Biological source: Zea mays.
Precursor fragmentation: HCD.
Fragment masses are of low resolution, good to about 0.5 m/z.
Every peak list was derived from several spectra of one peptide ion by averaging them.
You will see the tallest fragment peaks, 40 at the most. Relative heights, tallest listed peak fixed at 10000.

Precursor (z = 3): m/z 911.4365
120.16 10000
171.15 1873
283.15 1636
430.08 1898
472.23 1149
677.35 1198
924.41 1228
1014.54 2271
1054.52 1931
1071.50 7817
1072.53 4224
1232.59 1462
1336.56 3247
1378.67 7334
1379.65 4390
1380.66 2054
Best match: QDGFIETSFDTISGYGANGAIIHYR (tentative)
Marked peaks:
y8++: 472.23
y9 +A: 1014.54
y10 +G: 1071.50
y13 +SGY: 1378.67
y10-NH3: 1054.52
b3-H2O: 283.15
b4-H2O: 430.08
b12-H2O: 1336.56
Imm-F: 120.16
y10 isotope: 1072.53
y13 isotope: 1379.65